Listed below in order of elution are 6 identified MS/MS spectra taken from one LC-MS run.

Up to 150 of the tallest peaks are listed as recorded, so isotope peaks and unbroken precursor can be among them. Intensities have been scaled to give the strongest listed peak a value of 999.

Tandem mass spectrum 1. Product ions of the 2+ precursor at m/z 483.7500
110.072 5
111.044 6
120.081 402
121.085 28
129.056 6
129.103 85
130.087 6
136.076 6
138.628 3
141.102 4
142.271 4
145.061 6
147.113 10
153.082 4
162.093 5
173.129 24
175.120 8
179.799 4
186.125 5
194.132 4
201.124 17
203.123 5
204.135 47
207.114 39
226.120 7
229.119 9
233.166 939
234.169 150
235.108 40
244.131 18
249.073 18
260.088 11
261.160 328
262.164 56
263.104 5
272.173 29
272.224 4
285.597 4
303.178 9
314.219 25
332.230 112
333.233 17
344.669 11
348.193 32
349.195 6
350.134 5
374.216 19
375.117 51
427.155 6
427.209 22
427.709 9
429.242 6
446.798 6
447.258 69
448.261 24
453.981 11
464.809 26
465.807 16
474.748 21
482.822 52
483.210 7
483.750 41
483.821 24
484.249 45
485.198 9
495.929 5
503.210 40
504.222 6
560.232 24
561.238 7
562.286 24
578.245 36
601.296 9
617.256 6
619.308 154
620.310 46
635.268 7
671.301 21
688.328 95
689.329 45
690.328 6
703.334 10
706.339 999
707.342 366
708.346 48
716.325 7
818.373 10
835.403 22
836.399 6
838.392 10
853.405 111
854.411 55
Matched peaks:
120.081 → Imm-F
121.085 → Imm-F isotope
129.103 → y1-H2O
130.087 → y1-NH3
145.061 → int SG
147.113 → y1
186.125 → y2-H2O
204.135 → y2
207.114 → int FS-CO
233.166 → a2
234.169 → a2 isotope
235.108 → int FS
244.131 → int DK
260.088 → int SGD
261.160 → b2
262.164 → b2 isotope
314.219 → y3-H2O
332.230 → y3
333.233 → y3 isotope
344.669 → y7-H2O²⁺
348.193 → b3
349.195 → b3 isotope
375.117 → int SGDD
427.209 → y8²⁺
427.709 → y8²⁺ isotope
429.242 → y4-H2O
447.258 → y4
448.261 → y4 isotope
474.748 → prec-H2O²⁺
483.750 → prec²⁺
484.249 → prec²⁺ isotope
562.286 → y5
601.296 → y6-H2O
617.256 → b6-H2O
619.308 → y6
620.310 → y6 isotope
635.268 → b6
688.328 → y7-H2O
689.329 → y7-H2O isotope
690.328 → y7-H2O 2nd isotope
706.339 → y7
707.342 → y7 isotope
708.346 → y7 2nd isotope
835.403 → y8-H2O
836.399 → y8-H2O isotope
853.405 → y8
854.411 → y8 isotope
Proposed sequence: LFSGDDKGK
Probability correct: 0.99
Monoisotopic mass: 965.4818 Da
Precursor error: +3.8 ppm
Explained intensity: 90%
Residues the ladder does not order: none

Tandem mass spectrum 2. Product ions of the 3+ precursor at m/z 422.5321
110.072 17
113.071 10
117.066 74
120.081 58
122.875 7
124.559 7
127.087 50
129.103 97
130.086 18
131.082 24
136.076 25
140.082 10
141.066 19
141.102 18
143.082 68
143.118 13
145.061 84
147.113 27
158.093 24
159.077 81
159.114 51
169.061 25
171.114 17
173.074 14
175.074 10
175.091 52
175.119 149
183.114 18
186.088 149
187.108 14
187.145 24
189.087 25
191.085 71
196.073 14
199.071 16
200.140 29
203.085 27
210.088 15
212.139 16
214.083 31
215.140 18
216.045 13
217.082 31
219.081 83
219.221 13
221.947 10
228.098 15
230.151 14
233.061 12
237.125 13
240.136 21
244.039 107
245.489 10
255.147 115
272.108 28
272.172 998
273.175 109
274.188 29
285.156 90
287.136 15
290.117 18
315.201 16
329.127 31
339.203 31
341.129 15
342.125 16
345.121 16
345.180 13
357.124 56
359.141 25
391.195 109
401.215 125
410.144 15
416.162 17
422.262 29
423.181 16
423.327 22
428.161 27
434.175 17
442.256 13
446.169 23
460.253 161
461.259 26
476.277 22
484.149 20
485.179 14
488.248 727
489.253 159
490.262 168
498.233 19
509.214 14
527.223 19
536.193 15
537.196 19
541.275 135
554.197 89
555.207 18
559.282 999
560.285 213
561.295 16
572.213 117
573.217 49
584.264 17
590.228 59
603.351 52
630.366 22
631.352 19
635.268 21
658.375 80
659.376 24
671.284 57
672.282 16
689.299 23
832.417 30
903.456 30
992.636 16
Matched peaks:
117.066 → a2
131.082 → int AS-CO
141.066 → int AS-H2O
143.118 → int VA-CO
145.061 → b2
158.093 → y1-NH3
159.077 → int AS
159.114 → int SV-CO
171.114 → int VA
175.091 → int MA-CO
175.119 → y1
187.108 → int SV
189.087 → int SE-CO
191.085 → int SM-CO
199.071 → int SE-H2O
203.085 → int MA
214.083 → b3-H2O
217.082 → int SE
219.081 → int SM
255.147 → y2-NH3
272.108 → int SMA-H2O
272.172 → y2
273.175 → y2 isotope
290.117 → int SMA
345.121 → b4-H2O
345.180 → int ASSV
401.215 → y3
416.162 → b5-H2O
434.175 → b5
488.248 → y4
489.253 → y4 isotope
541.275 → y5-H2O
559.282 → y5
560.285 → y5 isotope
590.228 → b7-H2O
689.299 → b8-H2O
832.417 → y8
903.456 → y9
Proposed sequence: GSSMASSVASEPR
Probability correct: 0.99
Monoisotopic mass: 1264.5718 Da
Precursor error: +2.1 ppm
Explained intensity: 64%
Residues the ladder does not order: G1-S2, S3-M4, S6-V8

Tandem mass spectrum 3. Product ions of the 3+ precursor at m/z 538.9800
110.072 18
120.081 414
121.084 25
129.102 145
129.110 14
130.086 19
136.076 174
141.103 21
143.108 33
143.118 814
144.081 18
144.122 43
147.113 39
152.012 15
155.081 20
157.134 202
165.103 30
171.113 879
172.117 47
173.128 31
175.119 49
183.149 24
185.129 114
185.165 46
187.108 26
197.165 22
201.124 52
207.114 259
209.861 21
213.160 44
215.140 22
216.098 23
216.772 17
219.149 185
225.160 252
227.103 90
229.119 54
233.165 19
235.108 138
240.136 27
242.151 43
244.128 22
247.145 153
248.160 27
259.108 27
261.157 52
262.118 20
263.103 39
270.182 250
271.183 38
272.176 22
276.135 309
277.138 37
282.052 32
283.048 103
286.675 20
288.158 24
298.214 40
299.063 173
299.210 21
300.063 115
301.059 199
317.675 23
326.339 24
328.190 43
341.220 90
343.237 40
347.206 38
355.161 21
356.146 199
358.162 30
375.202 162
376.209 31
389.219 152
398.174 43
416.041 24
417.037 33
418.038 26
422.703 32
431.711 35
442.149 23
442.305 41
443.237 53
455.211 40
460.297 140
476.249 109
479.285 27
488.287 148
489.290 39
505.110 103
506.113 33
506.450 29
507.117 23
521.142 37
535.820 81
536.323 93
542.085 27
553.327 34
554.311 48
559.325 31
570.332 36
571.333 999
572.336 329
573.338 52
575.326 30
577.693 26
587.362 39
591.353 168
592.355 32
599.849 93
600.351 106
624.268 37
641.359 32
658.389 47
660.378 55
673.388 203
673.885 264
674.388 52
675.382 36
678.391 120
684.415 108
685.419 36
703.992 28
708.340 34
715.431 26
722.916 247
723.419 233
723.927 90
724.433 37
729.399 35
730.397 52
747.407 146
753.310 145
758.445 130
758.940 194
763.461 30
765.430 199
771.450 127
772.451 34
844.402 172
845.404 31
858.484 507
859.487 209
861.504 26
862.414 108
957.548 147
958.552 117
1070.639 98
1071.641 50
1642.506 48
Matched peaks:
120.081 → Imm-F
121.084 → Imm-F isotope
129.102 → y1-H2O
130.086 → y1-NH3
143.118 → a2
144.122 → a2 isotope
147.113 → y1
155.081 → int PG
171.113 → b2
172.117 → b2 isotope
173.128 → int SL-CO
185.165 → int LV-CO
187.108 → int VS
201.124 → int SL
213.160 → int LV
219.149 → int VF-CO
242.151 → int QL
244.128 → y2-NH3
247.145 → int VF
261.157 → y2
270.182 → b3
271.183 → b3 isotope
276.135 → int FQ
277.138 → int FQ isotope
288.158 → int SSL
341.220 → int QLV
375.202 → int VFQ
376.209 → int VFQ isotope
389.219 → int FQL
479.285 → y9²⁺
488.287 → int VFQL
489.290 → int VFQL isotope
535.820 → y10²⁺
536.323 → y10²⁺ isotope
554.311 → y5-NH3
571.333 → y5
572.336 → y5 isotope
573.338 → y5 2nd isotope
599.849 → y11²⁺
600.351 → y11²⁺ isotope
641.359 → b6-NH3
658.389 → b6
673.388 → y12²⁺
673.885 → y12²⁺ isotope
674.388 → y12²⁺ 2nd isotope
684.415 → y6
685.419 → y6 isotope
722.916 → y13²⁺
723.419 → y13²⁺ isotope
723.927 → y13²⁺ 2nd isotope
724.433 → y13²⁺ 3rd isotope
758.445 → y14²⁺
771.450 → y7
772.451 → y7 isotope
858.484 → y8
859.487 → y8 isotope
957.548 → y9
958.552 → y9 isotope
1070.639 → y10
1071.641 → y10 isotope
Proposed sequence: VAVFQLVSSLPGRNK
Probability correct: 0.90
Monoisotopic mass: 1613.9253 Da
Precursor error: -4.4 ppm
Explained intensity: 61%
Residues the ladder does not order: P11-R13

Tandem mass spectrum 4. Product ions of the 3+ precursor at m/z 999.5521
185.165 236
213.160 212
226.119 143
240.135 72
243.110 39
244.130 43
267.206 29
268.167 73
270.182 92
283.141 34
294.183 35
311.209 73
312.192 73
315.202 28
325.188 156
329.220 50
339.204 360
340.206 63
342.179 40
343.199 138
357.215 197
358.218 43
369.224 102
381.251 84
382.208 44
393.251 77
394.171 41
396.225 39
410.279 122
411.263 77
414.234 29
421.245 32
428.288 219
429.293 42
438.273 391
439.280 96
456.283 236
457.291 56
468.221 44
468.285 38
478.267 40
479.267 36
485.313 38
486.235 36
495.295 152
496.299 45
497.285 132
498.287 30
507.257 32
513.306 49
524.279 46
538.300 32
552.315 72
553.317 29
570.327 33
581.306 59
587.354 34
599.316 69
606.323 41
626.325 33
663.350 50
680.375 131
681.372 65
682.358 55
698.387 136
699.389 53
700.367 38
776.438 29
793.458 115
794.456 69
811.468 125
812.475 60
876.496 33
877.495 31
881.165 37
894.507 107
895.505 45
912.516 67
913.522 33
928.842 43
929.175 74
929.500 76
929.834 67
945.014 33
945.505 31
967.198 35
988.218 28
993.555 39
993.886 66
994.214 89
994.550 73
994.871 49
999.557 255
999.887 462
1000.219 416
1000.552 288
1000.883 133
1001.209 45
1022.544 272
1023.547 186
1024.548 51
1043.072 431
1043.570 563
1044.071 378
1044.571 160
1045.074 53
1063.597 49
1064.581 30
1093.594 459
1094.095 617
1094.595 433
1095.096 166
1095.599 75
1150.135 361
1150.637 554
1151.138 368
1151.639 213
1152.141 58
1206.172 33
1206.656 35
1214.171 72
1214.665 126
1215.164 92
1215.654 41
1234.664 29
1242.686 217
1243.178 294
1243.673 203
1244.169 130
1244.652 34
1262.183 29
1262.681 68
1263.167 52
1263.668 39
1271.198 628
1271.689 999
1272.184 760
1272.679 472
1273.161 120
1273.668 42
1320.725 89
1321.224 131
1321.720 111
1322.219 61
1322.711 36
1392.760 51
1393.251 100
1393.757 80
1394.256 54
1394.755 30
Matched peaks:
185.165 → a2
213.160 → b2
226.119 → int QP
243.110 → int GGQ
244.130 → int GSV
270.182 → b3
294.183 → int LTP-H2O
312.192 → int LTP
325.188 → int QLT-H2O
329.220 → a4
339.204 → b4-H2O
340.206 → b4-H2O isotope
342.179 → int VGGQ
343.199 → int QLT
357.215 → b4
358.218 → b4 isotope
369.224 → y3
411.263 → int LTPV
428.288 → a5
429.293 → a5 isotope
438.273 → b5-H2O
439.280 → b5-H2O isotope
456.283 → b5
457.291 → b5 isotope
468.285 → int PVSAL
485.313 → a6
495.295 → b6-H2O
496.299 → b6-H2O isotope
497.285 → y4
498.287 → y4 isotope
513.306 → b6
552.315 → b7-H2O
553.317 → b7-H2O isotope
570.327 → b7
626.325 → y5
680.375 → b8-H2O
681.372 → b8-H2O isotope
698.387 → b8
699.389 → b8 isotope
793.458 → b9-H2O
794.456 → b9-H2O isotope
811.468 → b9
812.475 → b9 isotope
894.507 → b10-H2O
895.505 → b10-H2O isotope
912.516 → b10
913.522 → b10 isotope
945.014 → y17²⁺
993.555 → prec-H2O³⁺
993.886 → prec-H2O³⁺ isotope
994.214 → prec-H2O³⁺ 2nd isotope
994.550 → prec-H2O³⁺ 3rd isotope
999.557 → prec³⁺
999.887 → prec³⁺ isotope
1000.219 → prec³⁺ 2nd isotope
1000.552 → prec³⁺ 3rd isotope
1022.544 → y8
1023.547 → y8 isotope
1024.548 → y8 2nd isotope
1043.072 → y19²⁺
1043.570 → y19²⁺ isotope
1044.071 → y19²⁺ 2nd isotope
1044.571 → y19²⁺ 3rd isotope
1093.594 → y20²⁺
1094.095 → y20²⁺ isotope
1094.595 → y20²⁺ 2nd isotope
1095.096 → y20²⁺ 3rd isotope
1150.135 → y21²⁺
1150.637 → y21²⁺ isotope
1151.138 → y21²⁺ 2nd isotope
1151.639 → y21²⁺ 3rd isotope
1214.171 → y22²⁺
1214.665 → y22²⁺ isotope
1215.164 → y22²⁺ 2nd isotope
1242.686 → y23²⁺
1243.178 → y23²⁺ isotope
1243.673 → y23²⁺ 2nd isotope
1244.169 → y23²⁺ 3rd isotope
1262.183 → y24-H2O²⁺
1262.681 → y24-NH3²⁺
1271.198 → y24²⁺
1271.689 → y24²⁺ isotope
1272.184 → y24²⁺ 2nd isotope
1272.679 → y24²⁺ 3rd isotope
1320.725 → y25²⁺
1321.224 → y25²⁺ isotope
1321.720 → y25²⁺ 2nd isotope
1322.219 → y25²⁺ 3rd isotope
1392.760 → y27²⁺
1393.251 → y27²⁺ isotope
1393.757 → y27²⁺ 2nd isotope
1394.256 → y27²⁺ 3rd isotope
Proposed sequence: VLGSVGGQLTPVSALAASTHKPWLEQPPR
Probability correct: 0.99
Monoisotopic mass: 2995.6243 Da
Precursor error: +3.4 ppm
Explained intensity: 85%
Residues the ladder does not order: V1-L2, P11-V12, S13-K21, P22-L24, P27-R29

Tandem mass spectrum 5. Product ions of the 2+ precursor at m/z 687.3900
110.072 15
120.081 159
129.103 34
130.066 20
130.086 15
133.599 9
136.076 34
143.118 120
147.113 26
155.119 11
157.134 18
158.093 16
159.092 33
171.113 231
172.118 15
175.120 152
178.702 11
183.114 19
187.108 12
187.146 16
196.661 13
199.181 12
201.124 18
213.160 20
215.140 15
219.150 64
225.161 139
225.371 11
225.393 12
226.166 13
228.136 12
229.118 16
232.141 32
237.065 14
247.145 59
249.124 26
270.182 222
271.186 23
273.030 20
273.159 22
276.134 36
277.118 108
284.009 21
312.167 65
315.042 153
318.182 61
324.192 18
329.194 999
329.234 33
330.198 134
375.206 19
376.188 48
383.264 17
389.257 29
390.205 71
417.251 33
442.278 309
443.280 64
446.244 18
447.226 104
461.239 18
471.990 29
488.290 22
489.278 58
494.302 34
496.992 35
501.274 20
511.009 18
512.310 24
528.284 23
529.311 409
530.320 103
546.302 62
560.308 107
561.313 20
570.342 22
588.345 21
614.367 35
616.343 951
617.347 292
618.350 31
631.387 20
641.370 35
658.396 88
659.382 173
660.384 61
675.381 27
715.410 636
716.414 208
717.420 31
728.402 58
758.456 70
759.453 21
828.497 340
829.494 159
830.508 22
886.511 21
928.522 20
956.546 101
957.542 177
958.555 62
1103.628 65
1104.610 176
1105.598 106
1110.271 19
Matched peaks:
120.081 → Imm-F
143.118 → a2
158.093 → y1-NH3
171.113 → b2
172.118 → b2 isotope
175.120 → y1
183.114 → int SL-H2O
187.108 → int VS
201.124 → int SL
213.160 → int LV
219.150 → int VF-CO
232.141 → y2
247.145 → int VF
249.124 → int FQ[Deamidated]-CO
270.182 → b3
271.186 → b3 isotope
277.118 → int FQ[Deamidated]
312.167 → y3-NH3
318.182 → int AVF
329.194 → y3
330.198 → y3 isotope
376.188 → int VFQ[Deamidated]
389.257 → a4
390.205 → int FQ[Deamidated]L
417.251 → b4
442.278 → y4
443.280 → y4 isotope
447.226 → int AVFQ[Deamidated]
528.284 → b5-H2O
529.311 → y5
530.320 → y5 isotope
616.343 → y6
617.347 → y6 isotope
618.350 → y6 2nd isotope
631.387 → a6
641.370 → b6-H2O
659.382 → b6
660.384 → b6 isotope
715.410 → y7
716.414 → y7 isotope
717.420 → y7 2nd isotope
828.497 → y8
829.494 → y8 isotope
957.542 → y9
1104.610 → y10
Proposed sequence: VAVFQ[Deamidated]LVSSLPGR
Probability correct: 0.90
Monoisotopic mass: 1372.7715 Da
Precursor error: -4.4 ppm
Explained intensity: 77%
Residues the ladder does not order: V1-A2

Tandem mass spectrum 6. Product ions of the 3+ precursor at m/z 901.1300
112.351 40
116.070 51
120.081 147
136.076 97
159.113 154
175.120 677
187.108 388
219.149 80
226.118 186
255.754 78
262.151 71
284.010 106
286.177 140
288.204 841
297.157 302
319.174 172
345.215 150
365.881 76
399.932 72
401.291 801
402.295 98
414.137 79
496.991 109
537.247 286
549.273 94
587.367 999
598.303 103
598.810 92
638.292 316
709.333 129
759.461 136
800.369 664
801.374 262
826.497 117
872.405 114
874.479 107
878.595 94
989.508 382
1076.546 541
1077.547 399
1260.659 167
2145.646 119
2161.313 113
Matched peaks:
120.081 → Imm-F
136.076 → Imm-Y
175.120 → y1
226.118 → int PQ
288.204 → y2
297.157 → int PQA
401.291 → y3
402.295 → y3 isotope
587.367 → y4
598.303 → b10²⁺
598.810 → b10²⁺ isotope
759.461 → y6
800.369 → b6
801.374 → b6 isotope
874.479 → y7
989.508 → y8
1076.546 → y9
1077.547 → y9 isotope
1260.659 → y11
Proposed sequence: HWYEALPQAVFVALSDDTAWIIR
Probability correct: 0.99
Monoisotopic mass: 2700.3700 Da
Precursor error: -0.7 ppm
Explained intensity: 69%
Residues the ladder does not order: H1-L6, P7-V10, F11-V12, A13-L14, T18-A19

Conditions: Sample: Homo sapiens. Cleaved with trypsin. The fragmentation method was HCD.